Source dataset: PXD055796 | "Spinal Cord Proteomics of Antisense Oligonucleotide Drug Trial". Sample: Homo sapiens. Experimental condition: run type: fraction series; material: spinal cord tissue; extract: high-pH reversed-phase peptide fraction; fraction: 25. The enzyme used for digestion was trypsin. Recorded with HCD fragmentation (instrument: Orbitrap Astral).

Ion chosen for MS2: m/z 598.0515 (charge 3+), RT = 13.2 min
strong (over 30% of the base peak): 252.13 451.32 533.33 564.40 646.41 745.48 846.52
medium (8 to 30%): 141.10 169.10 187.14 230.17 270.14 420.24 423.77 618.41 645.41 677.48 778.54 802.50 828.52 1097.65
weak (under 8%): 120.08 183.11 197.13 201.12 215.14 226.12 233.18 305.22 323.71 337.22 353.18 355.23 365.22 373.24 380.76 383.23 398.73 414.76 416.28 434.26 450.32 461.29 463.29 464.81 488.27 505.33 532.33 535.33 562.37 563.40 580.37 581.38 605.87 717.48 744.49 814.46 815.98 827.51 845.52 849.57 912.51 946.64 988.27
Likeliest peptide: (+304.21)-DLIVTPATILK(+304.21) (prob. 0.99)
Modifications: a TMTpro tag on the N-terminus and a TMTpro tag on K11
Error: -2.2 ppm
Bond coverage: 10 of 10
Protein: Branched-chain-amino-acid aminotransferase, cytosolic (BCAT1, P54687)
Location: 29-39
Species: Homo sapiens
Neutral mass: 1791.133 Da
Peak annotations: 564.40 (y2); 646.41 (b3); 451.32 (y1); 252.13 (internal TPA-H2O); 846.52 (b5); 745.48 (b4); 533.33 (b2); 270.14 (internal TPA); 169.10 (internal PA); 420.24 (b1); 828.52 (b5-H2O); 677.48 (y3); 141.10 (internal PA-CO); 778.54 (y4); 1097.65 (b8-H2O); 187.14 (internal TI-CO); 618.41 (a3); 305.22 (tag ion); 849.57 (y5); 717.48 (a4); 215.14 (internal TI); 383.23 (internal PATI); 201.12 (internal VT); 416.28 (y5-H2O(2+)); 505.33 (a2); 197.13 (internal TI-H2O); 464.81 (y6-H2O(2+)); 183.11 (internal VT-H2O); 380.76 (y4-H2O(2+))